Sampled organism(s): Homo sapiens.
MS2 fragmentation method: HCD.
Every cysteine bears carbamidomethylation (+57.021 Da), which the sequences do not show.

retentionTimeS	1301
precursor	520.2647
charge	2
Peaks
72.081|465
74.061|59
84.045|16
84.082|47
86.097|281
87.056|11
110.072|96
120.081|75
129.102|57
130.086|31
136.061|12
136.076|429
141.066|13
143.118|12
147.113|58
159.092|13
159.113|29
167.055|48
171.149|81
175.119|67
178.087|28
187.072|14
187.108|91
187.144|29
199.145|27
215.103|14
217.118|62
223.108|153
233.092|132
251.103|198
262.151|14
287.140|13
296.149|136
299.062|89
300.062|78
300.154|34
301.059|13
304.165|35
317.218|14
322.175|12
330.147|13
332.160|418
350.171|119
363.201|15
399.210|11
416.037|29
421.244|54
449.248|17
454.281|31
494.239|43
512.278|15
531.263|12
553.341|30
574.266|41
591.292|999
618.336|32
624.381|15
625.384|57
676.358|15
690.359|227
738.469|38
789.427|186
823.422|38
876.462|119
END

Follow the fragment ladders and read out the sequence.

For the precursor at m/z 520.2647 in charge state 2+, the neutral mass is 1038.515 Da.

Start at 19.018 (water plus a proton) and follow the y series from the C-terminus:
y1 175.119: +156.101 = R
y2 262.151: +87.032 = S
y3 363.201: +101.050 = T
y4 494.239: +131.038 = M
y5 591.292: +97.053 = P
y6 690.359: +99.067 = V
y7 789.427: +99.068 = V
y8 876.462: +87.035 = S
Going from the last y ion to the whole peptide (MH+): 163.06 = Y

The b ions, taken from the N-terminus, build up from a proton (1.007):
b2 251.103: +250.096 = a gap consistent with S + Y
b3 350.171: +99.068 = V

The peptide comes out as YSVVPMTSR, calculated mass 1038.517 Da.

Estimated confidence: 0.99
Ion assignments: 72.08 is imm V, 74.06 is imm T, 136.08 is imm Y, 159.11 is internal-SV-CO, 171.15 is internal-VV-CO, 175.12 is y1, 187.11 is internal-SV, 199.15 is internal-VV, 223.11 is a2, 233.09 is b2-H2O, 251.10 is b2, 262.15 is y2, 296.15 is y5(2+), 322.18 is a3, 330.15 is internal-PMT, 332.16 is b3-H2O, 350.17 is b3, 363.20 is y3, 494.24 is y4, 574.27 is y5-NH3, 591.29 is y5, 690.36 is y6, 789.43 is y7, 876.46 is y8